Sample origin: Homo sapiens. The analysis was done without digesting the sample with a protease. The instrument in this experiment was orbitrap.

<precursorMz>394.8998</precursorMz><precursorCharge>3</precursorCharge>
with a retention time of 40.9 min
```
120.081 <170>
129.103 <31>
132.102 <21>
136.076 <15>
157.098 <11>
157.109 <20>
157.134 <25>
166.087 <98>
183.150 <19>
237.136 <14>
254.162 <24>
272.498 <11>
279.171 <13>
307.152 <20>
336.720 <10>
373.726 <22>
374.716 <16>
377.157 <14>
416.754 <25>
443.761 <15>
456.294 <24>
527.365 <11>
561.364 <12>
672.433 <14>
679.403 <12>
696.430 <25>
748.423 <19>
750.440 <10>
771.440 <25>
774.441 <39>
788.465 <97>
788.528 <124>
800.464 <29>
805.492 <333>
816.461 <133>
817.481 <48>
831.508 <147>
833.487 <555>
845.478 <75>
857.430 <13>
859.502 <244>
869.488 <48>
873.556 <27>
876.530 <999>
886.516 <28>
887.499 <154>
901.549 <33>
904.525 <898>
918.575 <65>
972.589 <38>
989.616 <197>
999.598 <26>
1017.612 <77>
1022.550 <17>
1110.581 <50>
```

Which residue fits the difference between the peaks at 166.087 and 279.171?
The observed gap, 113.084, agrees with the residue mass of leucine or isoleucine (L/I), 113.084.

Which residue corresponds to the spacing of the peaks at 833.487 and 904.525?
Measured gap 71.038 versus residue mass 71.037: a match to alanine (A).

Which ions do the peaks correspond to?
120.081 → immonium F
166.087 → y1
237.136 → b2-NH3
254.162 → b2
279.171 → y2
443.761 → b8-H2O²⁺
679.403 → b6-NH3
696.430 → b6
805.492 → a7
816.461 → b7-NH3
833.487 → b7
876.530 → a8
886.516 → b8-H2O
887.499 → b8-NH3
904.525 → b8
989.616 → a9
999.598 → b9-H2O
1017.612 → b9

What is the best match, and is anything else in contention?
RPRKTGHALF
Chance of being right: 0.99
Other contenders: n/a

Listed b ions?
b2, b6, b7, b8 and b9.

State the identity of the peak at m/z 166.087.
You are looking at y1 at m/z 166.087, which corresponds to the last residue (F), charge 1+.

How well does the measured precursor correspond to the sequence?
A theoretical m/z of 394.9000 puts the error at -0.5 ppm.